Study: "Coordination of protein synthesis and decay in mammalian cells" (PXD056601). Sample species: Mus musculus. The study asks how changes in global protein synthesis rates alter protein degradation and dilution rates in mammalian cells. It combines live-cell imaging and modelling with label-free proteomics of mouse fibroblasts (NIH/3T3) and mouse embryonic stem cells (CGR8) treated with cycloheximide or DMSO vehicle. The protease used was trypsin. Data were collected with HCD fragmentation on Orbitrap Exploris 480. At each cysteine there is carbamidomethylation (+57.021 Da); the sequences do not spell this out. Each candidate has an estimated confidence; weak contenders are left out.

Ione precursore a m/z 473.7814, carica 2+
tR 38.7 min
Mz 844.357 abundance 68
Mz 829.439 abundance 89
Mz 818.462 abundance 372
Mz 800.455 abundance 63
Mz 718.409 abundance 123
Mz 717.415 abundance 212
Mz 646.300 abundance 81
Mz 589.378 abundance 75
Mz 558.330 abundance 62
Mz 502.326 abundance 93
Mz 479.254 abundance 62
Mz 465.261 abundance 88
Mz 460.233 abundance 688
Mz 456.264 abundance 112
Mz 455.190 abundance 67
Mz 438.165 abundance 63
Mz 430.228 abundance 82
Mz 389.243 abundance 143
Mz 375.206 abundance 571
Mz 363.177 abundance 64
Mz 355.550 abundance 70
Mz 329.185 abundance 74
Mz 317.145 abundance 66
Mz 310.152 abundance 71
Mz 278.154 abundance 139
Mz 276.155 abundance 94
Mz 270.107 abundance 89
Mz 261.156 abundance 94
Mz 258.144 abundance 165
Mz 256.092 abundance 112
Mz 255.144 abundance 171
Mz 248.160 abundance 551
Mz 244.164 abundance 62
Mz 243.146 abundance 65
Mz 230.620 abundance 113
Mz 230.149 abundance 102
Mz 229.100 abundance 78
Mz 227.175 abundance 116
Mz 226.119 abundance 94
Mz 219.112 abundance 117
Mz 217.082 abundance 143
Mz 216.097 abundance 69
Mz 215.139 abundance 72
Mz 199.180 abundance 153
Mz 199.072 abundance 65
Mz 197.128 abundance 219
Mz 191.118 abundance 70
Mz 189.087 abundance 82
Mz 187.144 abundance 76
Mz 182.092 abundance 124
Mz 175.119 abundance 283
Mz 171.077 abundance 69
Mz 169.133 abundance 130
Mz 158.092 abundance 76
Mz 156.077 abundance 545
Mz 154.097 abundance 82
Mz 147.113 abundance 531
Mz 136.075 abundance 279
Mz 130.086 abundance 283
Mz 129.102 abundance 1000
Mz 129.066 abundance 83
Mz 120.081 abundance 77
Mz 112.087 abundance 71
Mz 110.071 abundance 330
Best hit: KTSQLLEK (almost certain, 99%)
Formula: C41H75N11O14 | Calculated monoisotopic mass: 945.5495 Da | Precursor mass error: -1.3 ppm | Share of listed intensity explained: 33% | Bonds covered: 6 of 7 | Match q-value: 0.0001 | Protein: Dynactin subunit 1 (Dctn1, O08788) | Protein positions: 1154-1161
Annotated peaks:
- y1-H2O, 129.102
- y1, 147.113
- y7, 818.462
- y1-NH3, 130.086
- y6, 717.415
- y2-H2O, 258.144
- y3, 389.243
- b2, 230.149
- y2, 276.155
- y4, 502.326
- p-NH3(2+), 465.261
- int TSQL, 430.228
- int SQL, 329.185
- int TSQ, 317.145
- b7, 800.455
- b5, 558.330